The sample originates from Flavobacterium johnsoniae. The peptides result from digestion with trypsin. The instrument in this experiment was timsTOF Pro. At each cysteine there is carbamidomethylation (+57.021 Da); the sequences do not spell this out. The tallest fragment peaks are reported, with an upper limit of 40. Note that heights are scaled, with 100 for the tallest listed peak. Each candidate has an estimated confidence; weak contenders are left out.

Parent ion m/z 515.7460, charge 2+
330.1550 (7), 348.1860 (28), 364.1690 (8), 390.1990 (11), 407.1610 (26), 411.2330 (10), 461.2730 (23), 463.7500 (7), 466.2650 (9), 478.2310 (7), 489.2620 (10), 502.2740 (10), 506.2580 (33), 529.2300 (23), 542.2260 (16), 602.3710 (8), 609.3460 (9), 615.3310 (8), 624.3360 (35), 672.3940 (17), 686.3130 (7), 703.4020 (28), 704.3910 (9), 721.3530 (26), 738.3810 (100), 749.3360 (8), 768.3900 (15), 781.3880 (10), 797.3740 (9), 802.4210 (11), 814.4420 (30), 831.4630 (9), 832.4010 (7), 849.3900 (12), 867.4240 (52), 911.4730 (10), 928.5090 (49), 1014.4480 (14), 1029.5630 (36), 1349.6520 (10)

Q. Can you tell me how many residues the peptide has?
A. 8 residues.

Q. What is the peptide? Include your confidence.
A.
1. YENYINSK | 99%

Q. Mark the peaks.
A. 348.1860 y3; 461.2730 y4; 624.3360 y5; 738.3810 y6; 867.4240 y7; 407.1610 b3; 721.3530 y6-NH3; 478.2310 internal YINS
Probably co-isolated: TPQTLVQDK/2 at m/z 515.28, with 390.1990 y3; 703.4020 y6; 831.4630 y7; 928.5090 y8